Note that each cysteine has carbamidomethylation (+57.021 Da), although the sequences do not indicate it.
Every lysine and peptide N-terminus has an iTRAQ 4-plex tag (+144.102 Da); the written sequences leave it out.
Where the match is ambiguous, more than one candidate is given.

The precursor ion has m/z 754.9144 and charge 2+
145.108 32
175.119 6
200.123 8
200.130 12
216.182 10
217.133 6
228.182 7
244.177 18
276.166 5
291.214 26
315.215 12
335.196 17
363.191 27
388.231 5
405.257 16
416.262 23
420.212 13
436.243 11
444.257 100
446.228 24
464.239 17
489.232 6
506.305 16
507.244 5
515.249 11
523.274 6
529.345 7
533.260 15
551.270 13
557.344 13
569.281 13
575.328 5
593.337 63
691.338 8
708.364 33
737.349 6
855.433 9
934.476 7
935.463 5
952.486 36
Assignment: VAEIPFN(deam)STNK
Assignment confidence: 99%
Alternative assignments: none in contention
PTMs: deamidation on N7
Molecular formula: C62[13C]6H109N15[15N]2O21
Calculated mass: 1507.8126 Da
Explained intensity: 66%
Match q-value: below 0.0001
Residues the ladder does not order: none
Peak identities: 291.21 y1 | 405.26 y2 | 506.31 y3 | 593.34 y4 | 708.36 y5 | 855.43 y6 | 952.49 y7 | 244.18 b1 | 315.22 b2 | 444.26 b3 | 557.34 b4 | 388.23 y2-NH3 | 575.33 y4-H2O | 691.34 y5-NH3 | 934.48 y7-H2O | 935.46 y7-NH3 | 216.18 a1 | 416.26 a3 | 529.35 a4 | 145.11 cleaved tag

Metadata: Biological source: Mus musculus. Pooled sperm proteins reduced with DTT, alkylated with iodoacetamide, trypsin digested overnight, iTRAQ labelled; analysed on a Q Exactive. Experimental condition: material: sperm; itraq mix: Cmtm4 knockout and wild type. Digestion protease: trypsin. The measurements were made on Q Exactive.